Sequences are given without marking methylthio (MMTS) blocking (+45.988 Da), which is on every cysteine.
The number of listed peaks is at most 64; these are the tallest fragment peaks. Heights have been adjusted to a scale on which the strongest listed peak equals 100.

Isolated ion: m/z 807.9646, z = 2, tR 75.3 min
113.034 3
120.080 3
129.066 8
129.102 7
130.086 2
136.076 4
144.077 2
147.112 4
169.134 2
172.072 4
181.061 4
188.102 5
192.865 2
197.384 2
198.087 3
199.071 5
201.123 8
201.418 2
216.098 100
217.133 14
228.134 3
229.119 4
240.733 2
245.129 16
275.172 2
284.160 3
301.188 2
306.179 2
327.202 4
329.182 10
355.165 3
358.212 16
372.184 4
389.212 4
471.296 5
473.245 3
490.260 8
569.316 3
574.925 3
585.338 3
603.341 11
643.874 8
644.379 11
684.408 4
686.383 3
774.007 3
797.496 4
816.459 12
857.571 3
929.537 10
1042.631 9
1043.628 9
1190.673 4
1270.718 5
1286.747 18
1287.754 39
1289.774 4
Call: TNIPFLLNVLTNQK
How sure: 99%
Runners-up: none in contention
Chemical formula: C74H123N19O21; Monoisotopic mass: 1613.9141 Da; Error: +0.3 ppm; Explained intensity: 72%; Backbone bonds with an ion: 10 of 13; Organism: Diaphorina citri; Neutral mass: 1613.915 Da; Order not fixed by the main ion series: T1-N2, P4-F5, N8-V9
Peaks accounted for:
113.034 3 ?
120.080 3 imm F
129.066 8 ?
129.102 7 y(1)-H2O
130.086 2 y(1)-NH3
136.076 4 ?
144.077 2 ?
147.112 4 y(1)
169.134 2 ?
172.072 4 ?
181.061 4 ?
188.102 5 a(2)
192.865 2 ?
197.384 2 ?
198.087 3 b(2)-H2O
199.071 5 b(2)-NH3
201.123 8 ?
201.418 2 ?
216.098 100 b(2)
217.133 14 int(PF-CO)
228.134 3 int(NI)
229.119 4 ?
240.733 2 ?
245.129 16 int(PF)
275.172 2 y(2)
284.160 3 ?
301.188 2 a(3)
306.179 2 ?
327.202 4 int(LNV)
329.182 10 b(3)
355.165 3 ?
358.212 16 int(IPF)
372.184 4 y(3)-NH3
389.212 4 y(3)
471.296 5 int(IPFL)
473.245 3 ?
490.260 8 y(4)
569.316 3 ?
574.925 3 ?
585.338 3 y(5)-H2O
603.341 11 y(5)
643.874 8 y(11)^2
644.379 11 y(11)^2 isotope
684.408 4 y(6)-H2O
686.383 3 b(6)
774.007 3 ?
797.496 4 ?
816.459 12 y(7)
857.571 3 ?
929.537 10 y(8)
1042.631 9 y(9)
1043.628 9 y(9) isotope
1190.673 4 ?
1270.718 5 ?
1286.747 18 y(11)
1287.754 39 ?
1289.774 4 ?

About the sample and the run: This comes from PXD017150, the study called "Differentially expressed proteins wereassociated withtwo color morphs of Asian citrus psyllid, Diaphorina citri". Organism: Diaphorina citri. For digestion, trypsin was used. Note that the instrument was Q Exactive.